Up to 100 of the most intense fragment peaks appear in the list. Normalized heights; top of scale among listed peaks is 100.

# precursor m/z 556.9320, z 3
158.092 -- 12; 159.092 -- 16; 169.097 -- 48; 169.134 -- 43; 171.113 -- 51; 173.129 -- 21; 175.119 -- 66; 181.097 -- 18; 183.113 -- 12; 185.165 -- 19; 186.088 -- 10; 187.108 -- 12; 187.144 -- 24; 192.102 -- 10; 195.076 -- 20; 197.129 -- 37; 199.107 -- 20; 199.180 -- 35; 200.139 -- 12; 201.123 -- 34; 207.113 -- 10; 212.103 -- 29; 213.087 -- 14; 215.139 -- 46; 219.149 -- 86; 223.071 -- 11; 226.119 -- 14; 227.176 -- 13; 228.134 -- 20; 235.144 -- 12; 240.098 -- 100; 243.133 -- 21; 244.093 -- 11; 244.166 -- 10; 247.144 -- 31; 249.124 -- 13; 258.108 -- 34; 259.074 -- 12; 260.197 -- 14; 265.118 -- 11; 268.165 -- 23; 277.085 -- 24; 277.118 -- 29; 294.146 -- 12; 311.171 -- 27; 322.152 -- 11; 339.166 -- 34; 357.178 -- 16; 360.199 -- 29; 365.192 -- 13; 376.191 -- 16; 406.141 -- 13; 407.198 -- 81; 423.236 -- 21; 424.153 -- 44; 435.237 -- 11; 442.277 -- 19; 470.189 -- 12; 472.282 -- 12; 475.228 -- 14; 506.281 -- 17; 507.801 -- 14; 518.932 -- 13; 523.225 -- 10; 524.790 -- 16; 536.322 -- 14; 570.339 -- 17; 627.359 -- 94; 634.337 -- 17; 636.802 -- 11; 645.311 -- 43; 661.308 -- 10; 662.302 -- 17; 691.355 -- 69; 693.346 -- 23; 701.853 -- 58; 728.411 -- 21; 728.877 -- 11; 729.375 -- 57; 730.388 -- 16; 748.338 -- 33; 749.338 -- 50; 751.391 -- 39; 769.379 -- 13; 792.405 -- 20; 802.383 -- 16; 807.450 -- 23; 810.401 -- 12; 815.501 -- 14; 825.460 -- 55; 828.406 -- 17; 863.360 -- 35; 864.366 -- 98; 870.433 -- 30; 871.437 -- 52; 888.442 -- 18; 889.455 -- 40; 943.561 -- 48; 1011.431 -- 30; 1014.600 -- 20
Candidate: EQVFEM[+15.9949]PTGGAAIM[+15.9949]R (prob. 0.99)
PTMs: oxidation on M6 and oxidation on M14
Formula: C70H113N19O24S2
Precursor mass error: +5.7 ppm
Matched intensity: 25%
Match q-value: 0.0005
Neutral mass: 1667.774 Da
Order taken from the database: E1-Q2, F4-M6, G10-A11
Peak assignments: 240.098 (b2-18); 627.359 (y7-64); 691.355 (y7); 175.119 (y1); 825.460 (y9-64); 871.437 (y9-18); 889.455 (y9); 258.108 (b2); 339.166 (b3-18); 792.405 (y8); 442.277 (y4-64); 570.339 (y6-64); 506.281 (y4); 634.337 (y6); 357.178 (b3); 158.092 (y1-17); 435.237 (y3); 322.152 (y2)

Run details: Proteolysis: trypsin. Acquisition was done on Q Exactive.